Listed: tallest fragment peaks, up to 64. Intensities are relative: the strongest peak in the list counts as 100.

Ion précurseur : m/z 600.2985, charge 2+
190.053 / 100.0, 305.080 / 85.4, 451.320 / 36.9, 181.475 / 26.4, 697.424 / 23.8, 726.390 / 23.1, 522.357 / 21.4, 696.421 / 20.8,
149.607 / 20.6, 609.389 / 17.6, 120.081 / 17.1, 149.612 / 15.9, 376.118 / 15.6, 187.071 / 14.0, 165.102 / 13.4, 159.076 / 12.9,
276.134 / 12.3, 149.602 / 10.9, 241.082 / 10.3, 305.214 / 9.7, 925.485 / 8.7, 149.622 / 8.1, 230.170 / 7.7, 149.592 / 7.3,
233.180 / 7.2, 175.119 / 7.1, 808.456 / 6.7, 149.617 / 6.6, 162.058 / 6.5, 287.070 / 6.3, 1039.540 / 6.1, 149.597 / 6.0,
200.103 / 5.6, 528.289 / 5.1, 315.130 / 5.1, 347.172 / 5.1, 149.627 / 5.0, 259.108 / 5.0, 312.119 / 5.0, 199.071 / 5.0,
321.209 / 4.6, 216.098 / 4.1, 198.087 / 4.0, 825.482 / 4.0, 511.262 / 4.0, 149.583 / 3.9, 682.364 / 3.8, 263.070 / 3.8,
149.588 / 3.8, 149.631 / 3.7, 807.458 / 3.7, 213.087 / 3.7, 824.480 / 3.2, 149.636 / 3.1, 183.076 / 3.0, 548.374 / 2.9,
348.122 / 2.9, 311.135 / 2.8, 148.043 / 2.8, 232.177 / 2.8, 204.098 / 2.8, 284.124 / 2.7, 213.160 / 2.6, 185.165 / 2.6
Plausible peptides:
1. (+42.01)-M(+15.99)DAQSSAK(+304.21): high
Modified residues: acetylation on the N-terminus, oxidation on M1 and a TMTpro tag on K8 | Elemental formula: C42[13C]7H83N11[15N]2O19S | Precursor mass error: +0.0 ppm | Intensity explained: 55% | Cleavages seen: 7 of 7 | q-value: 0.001 | Source protein: Choline-phosphate cytidylyltransferase A (Pcyt1a, P49586) | Protein's organism: Mus musculus
Interpreted peaks: 159.076 int. SA, 162.058 a_1, 187.071 int. DA, 190.053 b_1, 198.087 int. QS-H2O, 200.103 int. AQ, 216.098 int. QS, 241.082 b_2-CH4SO, 287.070 b_2-H2O, 305.080 b_2, 305.214 tag ion, 312.119 b_3-CH4SO, 315.130 int. DAQ, 348.122 a_3, 376.118 b_3, 451.320 y_1, 522.357 y_2, 609.389 y_3, 696.421 y_4, 807.458 y_5-NH3, 824.480 y_5

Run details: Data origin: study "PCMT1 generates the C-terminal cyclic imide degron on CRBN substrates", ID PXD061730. Organisms in this study: Homo sapiens and Mus musculus. Sample conditions: run type: fraction series; material: hippocampus; tmt channels: wild type and Crbn knockout mice (4 each); fraction: 7. Proteins were subjected to digestion with trypsin. Spectra were acquired by HCD fragmentation; the instrument was Orbitrap Eclipse.